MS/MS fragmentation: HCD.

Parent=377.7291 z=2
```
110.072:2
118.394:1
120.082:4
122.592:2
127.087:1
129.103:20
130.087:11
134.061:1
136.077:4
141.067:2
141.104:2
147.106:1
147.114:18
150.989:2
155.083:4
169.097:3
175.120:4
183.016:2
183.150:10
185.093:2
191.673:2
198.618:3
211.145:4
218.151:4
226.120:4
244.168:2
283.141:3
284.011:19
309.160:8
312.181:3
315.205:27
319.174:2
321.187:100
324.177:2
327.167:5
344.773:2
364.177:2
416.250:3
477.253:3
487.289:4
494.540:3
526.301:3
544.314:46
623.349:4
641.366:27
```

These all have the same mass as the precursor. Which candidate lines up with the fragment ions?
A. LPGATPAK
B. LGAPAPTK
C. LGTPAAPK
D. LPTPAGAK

Choice A, LPGATPAK. b and y ions with a match: 9 for A, 4 for B, 5 for C and 6 for D.

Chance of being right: 0.99
Fragment ions: y7^2 321.19; y6 544.31; y3 315.21; y7 641.37; y1-H2O 129.10; y1 147.11; y1-NH3 130.09; a2 183.15; internal PGAT 327.17; internal PG 155.08; internal PGA 226.12; y2 218.15; y7-H2O 623.35; b2 211.15; y5 487.29; y4 416.25; y7-H2O^2 312.18; y6-H2O 526.30; internal PA 169.10; internal PA-CO 141.10; internal PG-CO 127.09